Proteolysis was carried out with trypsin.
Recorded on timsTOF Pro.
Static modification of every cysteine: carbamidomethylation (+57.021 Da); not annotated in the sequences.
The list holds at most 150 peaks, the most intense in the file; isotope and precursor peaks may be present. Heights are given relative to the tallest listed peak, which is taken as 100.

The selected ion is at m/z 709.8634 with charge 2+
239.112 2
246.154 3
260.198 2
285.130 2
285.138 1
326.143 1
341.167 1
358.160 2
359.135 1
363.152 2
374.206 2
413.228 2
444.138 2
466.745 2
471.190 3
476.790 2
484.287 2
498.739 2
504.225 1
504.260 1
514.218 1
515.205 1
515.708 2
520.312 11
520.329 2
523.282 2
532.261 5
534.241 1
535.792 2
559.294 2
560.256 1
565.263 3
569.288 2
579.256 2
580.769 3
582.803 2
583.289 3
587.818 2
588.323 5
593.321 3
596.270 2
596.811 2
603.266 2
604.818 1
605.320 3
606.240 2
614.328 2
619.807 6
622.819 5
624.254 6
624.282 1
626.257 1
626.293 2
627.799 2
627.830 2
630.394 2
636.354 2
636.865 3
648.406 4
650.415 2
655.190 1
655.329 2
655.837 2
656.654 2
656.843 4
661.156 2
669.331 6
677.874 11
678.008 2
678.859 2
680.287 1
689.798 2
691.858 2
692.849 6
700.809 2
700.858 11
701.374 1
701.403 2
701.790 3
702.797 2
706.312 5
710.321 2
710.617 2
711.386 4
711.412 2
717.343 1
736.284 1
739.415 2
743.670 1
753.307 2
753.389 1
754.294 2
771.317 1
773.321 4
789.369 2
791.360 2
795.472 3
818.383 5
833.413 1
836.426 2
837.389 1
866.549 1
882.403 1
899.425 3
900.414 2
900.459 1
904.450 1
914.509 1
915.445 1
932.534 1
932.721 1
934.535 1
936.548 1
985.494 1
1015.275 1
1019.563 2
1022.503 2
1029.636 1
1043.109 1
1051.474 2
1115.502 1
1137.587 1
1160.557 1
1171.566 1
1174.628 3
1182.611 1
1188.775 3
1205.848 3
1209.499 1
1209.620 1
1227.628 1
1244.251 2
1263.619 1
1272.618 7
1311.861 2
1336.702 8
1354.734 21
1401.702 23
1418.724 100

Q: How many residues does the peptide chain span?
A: Residues: 11.

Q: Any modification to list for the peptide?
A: Yes, modified as follows: oxidation on M1.

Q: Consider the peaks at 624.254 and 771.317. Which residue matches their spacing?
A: The two peaks differ by 147.063; this matches phenylalanine (F), residue mass 147.068.

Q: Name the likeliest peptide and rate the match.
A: M(ox)PNQHFKPYLK [99%]

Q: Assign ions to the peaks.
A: 260.198 y_2+ | 359.135 b_3+ | 498.739 b_8++ | 520.312 y_4+ | 560.256 b_5-CH4SO+ | 587.818 y_9++ | 606.240 b_5-H2O+ | 624.254 b_5+ | 627.799 b_10-H2O++ | 627.830 y_10-NH3++ | 636.354 y_10++ | 648.406 y_5+ | 700.858 prec-H2O++ | 753.307 b_6-H2O+ | 754.294 b_6-NH3+ | 771.317 b_6+ | 795.472 y_6+ | 882.403 b_7-NH3+ | 899.425 b_7+ | 932.534 y_7+ | 1174.628 y_9+ | 1272.618 b_10+ | 1418.724 prec+

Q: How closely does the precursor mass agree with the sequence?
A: Calc. m/z 709.8661, error -3.8 ppm.